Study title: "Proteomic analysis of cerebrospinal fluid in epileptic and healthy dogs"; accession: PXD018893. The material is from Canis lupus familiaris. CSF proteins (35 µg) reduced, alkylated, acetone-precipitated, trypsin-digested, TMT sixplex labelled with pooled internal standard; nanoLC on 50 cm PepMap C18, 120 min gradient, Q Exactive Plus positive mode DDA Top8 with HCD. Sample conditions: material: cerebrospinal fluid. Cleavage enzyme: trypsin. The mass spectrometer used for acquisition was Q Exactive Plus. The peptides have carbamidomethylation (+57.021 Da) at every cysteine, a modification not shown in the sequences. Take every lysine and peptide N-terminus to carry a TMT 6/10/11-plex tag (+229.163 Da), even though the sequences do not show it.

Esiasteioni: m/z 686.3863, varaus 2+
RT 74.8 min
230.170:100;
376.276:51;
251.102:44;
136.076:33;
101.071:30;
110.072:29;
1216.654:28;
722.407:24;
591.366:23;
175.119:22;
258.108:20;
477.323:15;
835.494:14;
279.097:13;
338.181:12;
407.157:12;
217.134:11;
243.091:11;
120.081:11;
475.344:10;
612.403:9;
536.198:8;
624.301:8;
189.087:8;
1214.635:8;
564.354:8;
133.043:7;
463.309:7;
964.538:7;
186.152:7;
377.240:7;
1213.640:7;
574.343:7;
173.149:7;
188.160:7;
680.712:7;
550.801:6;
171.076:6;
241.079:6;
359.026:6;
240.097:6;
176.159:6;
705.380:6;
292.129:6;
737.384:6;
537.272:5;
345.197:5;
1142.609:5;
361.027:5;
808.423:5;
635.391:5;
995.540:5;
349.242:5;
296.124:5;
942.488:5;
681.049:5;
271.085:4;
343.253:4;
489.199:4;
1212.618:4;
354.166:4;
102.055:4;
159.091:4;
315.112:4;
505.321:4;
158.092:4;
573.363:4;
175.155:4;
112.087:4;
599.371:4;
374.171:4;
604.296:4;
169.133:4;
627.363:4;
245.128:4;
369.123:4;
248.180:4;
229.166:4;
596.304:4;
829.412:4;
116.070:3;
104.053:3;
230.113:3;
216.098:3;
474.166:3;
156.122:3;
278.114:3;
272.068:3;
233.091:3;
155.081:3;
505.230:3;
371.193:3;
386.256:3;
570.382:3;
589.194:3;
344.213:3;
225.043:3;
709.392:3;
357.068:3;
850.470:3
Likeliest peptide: FCSLATSK, probable
Modified residues: only the fixed ones | Bonds covered: 7 of 7 | Taxon: Canis lupus | Measured neutral mass: 1370.758 Da | Specificity: one end was not made by the enzyme | Residues whose order the peaks leave open: none
Peaks accounted for:
imm F: 120.081
imm C(cam): 133.043
cleaved tag: 230.170
a1: 349.242
y1: 376.276
b1: 377.240
y2: 463.309
b2: 537.272
y3: 564.354
a3: 596.304
b3: 624.301
y4: 635.391
a4: 709.392
b4: 737.384
b5: 808.423
y7: 995.540